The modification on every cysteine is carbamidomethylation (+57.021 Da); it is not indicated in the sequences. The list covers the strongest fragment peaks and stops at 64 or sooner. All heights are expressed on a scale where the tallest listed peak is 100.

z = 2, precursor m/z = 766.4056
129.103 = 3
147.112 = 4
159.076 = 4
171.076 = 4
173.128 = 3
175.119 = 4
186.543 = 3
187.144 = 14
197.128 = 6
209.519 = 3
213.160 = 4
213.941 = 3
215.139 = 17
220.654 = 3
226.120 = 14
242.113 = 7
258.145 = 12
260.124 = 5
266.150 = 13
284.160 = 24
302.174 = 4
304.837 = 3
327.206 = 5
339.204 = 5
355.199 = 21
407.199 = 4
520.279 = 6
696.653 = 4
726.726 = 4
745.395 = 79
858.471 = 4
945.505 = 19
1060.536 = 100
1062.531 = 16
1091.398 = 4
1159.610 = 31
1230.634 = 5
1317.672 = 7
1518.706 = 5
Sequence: LTSAVN(deam)SLPQLMEK, almost certain
Mods: deamidation on N6
Error: +0.2 ppm
Explained intensity: 83%
Order taken from the database: L1-T2, P9-Q10, M12-E13
Labelled peaks:
y1	147.112
y3	407.199
y4	520.279
y6	745.395
y7	858.471
y8	945.505
y9	1060.536
y10	1159.610
y11	1230.634
y12	1317.672
b2	215.139
b3	302.174
y1-H2O	129.103
y2-H2O	258.145
b2-H2O	197.128
b3-H2O	284.160
b4-H2O	355.199
a2	187.144
int. SA	159.076
int. PQ	226.120
int. TSA-H2O	242.113
int. TSA	260.124
int. LPQ	339.204

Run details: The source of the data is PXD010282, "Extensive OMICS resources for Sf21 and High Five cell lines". The study's record names Spodoptera frugiperda and Trichoplusia ni. Recorded for this sample: strain: High Five; material: cells; extract: tryptic peptides, high pH reversed-phase prefractionated; method: MaxQuant Andromeda peak list, HCD FTMS. The proteins underwent trypsin digestion. These are deconvoluted peaks, so an ion of higher charge, the precursor included, can appear at its 1+ m/z.